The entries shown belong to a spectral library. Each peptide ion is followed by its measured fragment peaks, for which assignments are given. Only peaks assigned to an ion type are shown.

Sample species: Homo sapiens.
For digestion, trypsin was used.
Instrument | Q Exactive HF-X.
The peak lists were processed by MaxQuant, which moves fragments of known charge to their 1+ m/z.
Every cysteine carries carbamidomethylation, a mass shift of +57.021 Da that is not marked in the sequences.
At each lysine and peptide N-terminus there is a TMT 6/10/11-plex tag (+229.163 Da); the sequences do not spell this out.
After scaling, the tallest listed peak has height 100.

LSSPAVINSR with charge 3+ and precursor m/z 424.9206
(517.320 | 100) "b3" / (489.279 | 62) "y4" / (230.171 | 55) "tag ion" / (685.410 | 46) "b5"
(376.195 | 42) "y3" / (588.348 | 41) "y5" / (499.309 | 36) "b3-H2O" / (175.119 | 30) "y1"
(430.287 | 30) "b2" / (657.415 | 25) "a5" / (343.255 | 22) "b1" / (489.323 | 22) "a3"
(659.385 | 18) "y6" / (359.168 | 16) "y3-NH3" / (245.125 | 11) "y2-NH3" / (262.152 | 11) "y2"
(315.260 | 10) "a1" / (185.165 | 9) "internal VI-CO" / (158.093 | 9) "y1-NH3" / (412.277 | 9) "b2-H2O"
(141.103 | 6) "internal PA-CO" / (169.098 | 6) "internal PA" / (202.083 | 5) "internal NS" / (784.479 | 5) "b6"
(228.135 | 5) "internal IN" / (112.087 | 5) "imm R-NH3" / (472.252 | 4) "y4-NH3" / (756.484 | 4) "a6"
(596.363 | 4) "b4-H2O" / (402.293 | 3) "a2" / (213.160 | 3) "internal VI" / (174.088 | 2) "internal NS-CO"
(171.113 | 2) "internal AV"
Conf.: 99%